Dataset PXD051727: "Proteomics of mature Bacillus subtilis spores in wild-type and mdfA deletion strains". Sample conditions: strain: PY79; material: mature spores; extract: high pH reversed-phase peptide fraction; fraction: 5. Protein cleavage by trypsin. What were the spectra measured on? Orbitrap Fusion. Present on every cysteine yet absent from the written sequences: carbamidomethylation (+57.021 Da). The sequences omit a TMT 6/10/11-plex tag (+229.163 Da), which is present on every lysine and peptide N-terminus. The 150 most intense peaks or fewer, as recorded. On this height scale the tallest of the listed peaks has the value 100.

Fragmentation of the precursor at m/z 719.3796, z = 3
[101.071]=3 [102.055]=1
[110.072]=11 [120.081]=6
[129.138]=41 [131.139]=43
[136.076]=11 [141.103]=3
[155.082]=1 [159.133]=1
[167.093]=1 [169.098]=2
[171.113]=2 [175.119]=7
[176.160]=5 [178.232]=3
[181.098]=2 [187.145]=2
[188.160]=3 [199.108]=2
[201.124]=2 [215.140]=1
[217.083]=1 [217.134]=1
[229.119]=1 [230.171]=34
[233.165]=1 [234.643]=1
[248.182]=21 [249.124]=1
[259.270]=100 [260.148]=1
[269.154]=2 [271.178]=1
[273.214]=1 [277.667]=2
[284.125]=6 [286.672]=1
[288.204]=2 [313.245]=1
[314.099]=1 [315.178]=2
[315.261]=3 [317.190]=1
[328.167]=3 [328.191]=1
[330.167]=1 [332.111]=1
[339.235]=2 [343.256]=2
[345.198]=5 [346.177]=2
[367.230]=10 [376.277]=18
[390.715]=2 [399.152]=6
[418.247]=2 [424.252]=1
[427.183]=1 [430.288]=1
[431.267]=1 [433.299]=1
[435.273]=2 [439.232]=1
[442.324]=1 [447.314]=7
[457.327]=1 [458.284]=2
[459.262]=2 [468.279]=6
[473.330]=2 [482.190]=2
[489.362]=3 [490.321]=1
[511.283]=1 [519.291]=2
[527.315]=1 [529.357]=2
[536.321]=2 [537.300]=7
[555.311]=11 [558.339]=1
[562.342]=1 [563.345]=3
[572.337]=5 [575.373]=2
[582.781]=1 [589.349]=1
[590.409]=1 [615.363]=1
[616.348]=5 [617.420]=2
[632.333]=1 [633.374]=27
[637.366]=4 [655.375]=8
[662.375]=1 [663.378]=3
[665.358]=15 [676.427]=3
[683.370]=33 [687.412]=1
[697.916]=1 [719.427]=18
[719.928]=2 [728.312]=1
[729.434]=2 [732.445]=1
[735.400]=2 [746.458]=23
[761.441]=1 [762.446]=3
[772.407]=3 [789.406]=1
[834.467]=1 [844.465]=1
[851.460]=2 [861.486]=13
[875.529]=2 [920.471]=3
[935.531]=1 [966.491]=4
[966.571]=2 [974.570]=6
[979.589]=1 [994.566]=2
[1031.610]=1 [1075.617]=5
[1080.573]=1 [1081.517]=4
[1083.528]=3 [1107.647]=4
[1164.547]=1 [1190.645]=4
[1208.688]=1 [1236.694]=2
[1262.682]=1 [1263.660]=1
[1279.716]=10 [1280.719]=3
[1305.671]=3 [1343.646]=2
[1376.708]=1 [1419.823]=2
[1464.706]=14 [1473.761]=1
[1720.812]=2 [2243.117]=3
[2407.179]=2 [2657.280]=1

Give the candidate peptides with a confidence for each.
HTSQPADDTLDIPTFLR, secure

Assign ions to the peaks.
y1 (175.119), y2 (288.204), y3 (435.273), y4 (536.321), y5 (633.374), y5++ (317.190), y6 (746.458), y7 (861.486), y8 (974.570), y9 (1075.617), y10 (1190.645), y11 (1305.671), y12 (1376.708), y13 (1473.761), b1 (367.230), b2 (468.279), b2++ (234.643), b3 (555.311), b4 (683.370), b5++ (390.715), b6 (851.460), b7 (966.491), b8 (1081.517), y2-NH3 (271.178), y3-NH3 (418.247), y4-NH3 (519.291), y4-NH3++ (260.148), y5-H2O (615.363), y5-NH3 (616.348), y6-NH3 (729.434), y7-NH3 (844.465), b3-H2O (537.300), b3-H2O++ (269.154), b4-H2O (665.358), b9-H2O (1164.547), b9-H2O++ (582.781), a1 (339.235), a3 (527.315), a4 (655.375), int PAD (284.125), int DDT-H2O (314.099), int PTF-H2O (328.167), int DTL (330.167), int DDT (332.111), int PTF (346.177), int PADD (399.152), int IPTF (459.262), imm(Q) (101.071), imm(H) (110.072), imm(F) (120.081), tag ion (230.171), reporter ion (129.138), reporter ion (131.139)